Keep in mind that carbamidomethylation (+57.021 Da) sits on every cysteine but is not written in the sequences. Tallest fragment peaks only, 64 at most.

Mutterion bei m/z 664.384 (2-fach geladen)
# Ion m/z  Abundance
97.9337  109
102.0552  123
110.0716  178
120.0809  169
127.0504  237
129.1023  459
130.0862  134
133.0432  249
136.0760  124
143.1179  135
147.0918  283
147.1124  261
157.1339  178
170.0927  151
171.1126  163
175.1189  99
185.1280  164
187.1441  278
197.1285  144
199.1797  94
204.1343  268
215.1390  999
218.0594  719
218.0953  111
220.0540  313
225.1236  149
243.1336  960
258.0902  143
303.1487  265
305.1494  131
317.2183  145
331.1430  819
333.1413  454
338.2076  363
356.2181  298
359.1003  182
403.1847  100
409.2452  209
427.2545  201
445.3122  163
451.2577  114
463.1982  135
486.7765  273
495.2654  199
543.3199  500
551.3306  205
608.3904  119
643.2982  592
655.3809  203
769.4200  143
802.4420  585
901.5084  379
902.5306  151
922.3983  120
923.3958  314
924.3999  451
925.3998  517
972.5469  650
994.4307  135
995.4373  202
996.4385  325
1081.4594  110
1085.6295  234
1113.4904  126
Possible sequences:
1) EIIAVNQDKLGK	high
Modifications: none; Molecular formula: C58H102N16O19; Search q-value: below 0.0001; Precursor neutral mass: 1326.753 Da; Order not shown by the fragments: E1-I2, N6-D8
Peak identities:
ion	m/z
y1 +K	147.11
y2 +G	204.13
y3 +L	317.22
y4 +K	445.31
y7 +NQD	802.44
y8 +V	901.51
y8^2	451.26
y9 +A	972.55
y9^2	486.78
y10 +I	1085.63
y10^2	543.32
b2 +EI	243.13
b3 +I	356.22
b4 +A	427.25
y1-H2O	129.10
y1-NH3	130.09
b2-H2O	225.12
b3-H2O	338.21
b4-H2O	409.25
a1	102.06
a2	215.14
prec-H2O^2	655.38
int AV-CO	143.12
int IA-CO	157.13
int AV	171.11
int IA	185.13

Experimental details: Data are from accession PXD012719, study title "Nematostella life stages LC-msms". The biological source of the sample is Nematostella vectensis. Proteins were cut into peptides with trypsin. Instrument = Q Exactive; fragmentation = HCD.